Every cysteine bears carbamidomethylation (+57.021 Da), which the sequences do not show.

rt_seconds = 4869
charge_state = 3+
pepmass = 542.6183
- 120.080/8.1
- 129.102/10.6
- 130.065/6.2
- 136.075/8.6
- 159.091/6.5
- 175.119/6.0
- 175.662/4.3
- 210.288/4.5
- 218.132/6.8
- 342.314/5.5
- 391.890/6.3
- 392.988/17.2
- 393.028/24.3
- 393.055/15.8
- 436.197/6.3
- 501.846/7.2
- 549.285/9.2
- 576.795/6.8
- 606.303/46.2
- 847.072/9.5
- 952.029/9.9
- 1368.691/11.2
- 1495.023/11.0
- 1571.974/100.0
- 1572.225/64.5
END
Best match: LKGYTSWAIGLTCR
Chance of being right: 90%
Next best: -
Modifications: only the fixed ones
Formula: C73H116N20O20S
Precursor mass error: -4.0 ppm
Matched intensity: 20%
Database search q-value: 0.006
Precursor neutral mass: 1624.833 Da
Residues whose order the peaks leave open: L1-I9, T12-C13
Assignments: 606.30 [y5], 549.29 [y4], 136.08 [Imm-Y], 159.09 [Imm-W], 436.20 [y3], 175.12 [y1]

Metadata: Organism of origin: Schistosoma mansoni. Sample conditions: material: esophageal fragment of adult worm; time: adult, 45 days after mouse infection. For digestion, trypsin was used. The instrument in this experiment was Q Exactive HF.